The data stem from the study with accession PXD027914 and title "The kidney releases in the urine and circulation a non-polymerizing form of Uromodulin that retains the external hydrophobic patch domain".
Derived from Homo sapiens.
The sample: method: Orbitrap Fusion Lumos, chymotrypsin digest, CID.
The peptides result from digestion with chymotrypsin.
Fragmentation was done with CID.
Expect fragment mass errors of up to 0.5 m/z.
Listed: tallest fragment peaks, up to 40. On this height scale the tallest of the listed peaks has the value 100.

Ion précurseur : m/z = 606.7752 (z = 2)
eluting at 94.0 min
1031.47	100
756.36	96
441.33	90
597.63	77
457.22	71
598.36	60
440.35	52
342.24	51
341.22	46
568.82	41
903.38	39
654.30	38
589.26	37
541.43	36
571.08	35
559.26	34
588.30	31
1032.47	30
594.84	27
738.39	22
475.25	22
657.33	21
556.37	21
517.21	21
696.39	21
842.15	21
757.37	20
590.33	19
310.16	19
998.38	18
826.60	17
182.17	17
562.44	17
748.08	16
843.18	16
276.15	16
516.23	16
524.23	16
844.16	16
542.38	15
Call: LTPDDDVFQY - 99%
Error: +1.0 ppm
Matched intensity: 41%
Bonds covered: 5 of 9
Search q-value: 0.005
Protein: Carboxypeptidase M (CPM, P14384)
Residues: 215-224
Organism: Homo sapiens
Measured neutral mass: 1211.536 Da
Order not shown by the fragments: L1-T2, P3-D6
Peak labels: b9 1031.47, b7 756.36, precursor-H2O²⁺ 597.63, y3 457.22, b8 903.38, b9 isotope 1032.47, b7-H2O 738.39, b6 657.33, y4 556.37, b7 isotope 757.37, y2 310.16, y8 998.38, y1 182.17, b5-H2O 524.23